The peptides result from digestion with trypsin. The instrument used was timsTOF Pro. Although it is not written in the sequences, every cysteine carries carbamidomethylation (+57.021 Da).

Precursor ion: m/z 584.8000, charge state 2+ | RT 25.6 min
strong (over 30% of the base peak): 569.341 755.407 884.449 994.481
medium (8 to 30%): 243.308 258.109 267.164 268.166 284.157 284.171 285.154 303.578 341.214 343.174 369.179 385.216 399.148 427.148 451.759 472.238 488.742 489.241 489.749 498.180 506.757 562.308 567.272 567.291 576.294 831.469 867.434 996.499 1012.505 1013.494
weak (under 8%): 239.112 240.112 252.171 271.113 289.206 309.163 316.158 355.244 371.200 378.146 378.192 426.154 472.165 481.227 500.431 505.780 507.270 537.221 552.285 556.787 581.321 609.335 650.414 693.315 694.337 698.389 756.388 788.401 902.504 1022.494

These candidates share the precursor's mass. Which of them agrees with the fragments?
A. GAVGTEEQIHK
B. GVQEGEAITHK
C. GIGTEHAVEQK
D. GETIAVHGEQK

Best fit: B
Count the b and y ions that match: 4 for A, 10 for B, 1 for C and 2 for D.

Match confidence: 99%
Peak annotations: [(755.407, "y7"), (884.449, "y8"), (569.341, "y5"), (1012.505, "y9"), (385.216, "y3"), (284.171, "y2"), (506.757, "y9^2+"), (258.109, "internal-QE"), (576.294, "parent-17^2+"), (285.154, "b3"), (698.389, "y6"), (239.112, "internal-TH"), (1022.494, "b10")]